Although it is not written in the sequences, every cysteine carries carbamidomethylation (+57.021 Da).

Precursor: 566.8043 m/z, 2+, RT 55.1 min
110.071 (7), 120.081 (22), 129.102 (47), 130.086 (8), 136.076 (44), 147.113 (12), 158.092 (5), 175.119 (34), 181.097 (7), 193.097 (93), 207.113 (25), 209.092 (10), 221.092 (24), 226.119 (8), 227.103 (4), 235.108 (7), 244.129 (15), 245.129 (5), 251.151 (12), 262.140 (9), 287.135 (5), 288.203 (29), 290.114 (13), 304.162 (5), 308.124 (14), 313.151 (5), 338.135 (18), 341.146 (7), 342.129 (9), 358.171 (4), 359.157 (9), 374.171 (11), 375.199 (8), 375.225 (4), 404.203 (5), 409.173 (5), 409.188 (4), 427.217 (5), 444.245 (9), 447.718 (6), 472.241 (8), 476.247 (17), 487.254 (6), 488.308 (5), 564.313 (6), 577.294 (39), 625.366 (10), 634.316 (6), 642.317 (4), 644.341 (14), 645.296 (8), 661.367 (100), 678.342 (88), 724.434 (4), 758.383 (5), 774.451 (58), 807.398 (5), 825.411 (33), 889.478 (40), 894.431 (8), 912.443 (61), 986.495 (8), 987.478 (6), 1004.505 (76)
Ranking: {"KN[Deamidated]DIPFELR": 0.99}
Mods: deamidation on N2 | Elemental formula: C51H81N13O16 | Monoisotopic mass: 1131.5924 Da | Precursor mass error: +1.4 ppm | Share of listed intensity explained: 41% | Bonds covered: 7 of 8 | Residues whose order the peaks leave open: F6-E7
Peak labels: {"120.081": "immonium F", "158.092": "y1-NH3", "175.119": "y1", "226.119": "b2-H2O", "227.103": "b2-NH3", "244.129": "b2", "288.203": "y2", "341.146": "b3-H2O", "342.129": "b3-NH3", "359.157": "b3", "374.171": "int(PFE)", "444.245": "a4", "472.241": "b4", "487.254": "int(IPFE)", "564.313": "y4", "644.341": "y5-NH3", "661.367": "y5", "774.451": "y6", "889.478": "y7", "986.495": "y8-H2O", "987.478": "y8-NH3", "1004.505": "y8"}

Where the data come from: Taxon: Homo sapiens. Sample details: clinical group: histologically normal; time: adult; material: urinary bladder; extract: basic reversed-phase peptide fractionation; method: basic reversed-phase fractionation, LTQ Orbitrap Elite; fraction: 02. Digestion: trypsin. Fragmented using HCD.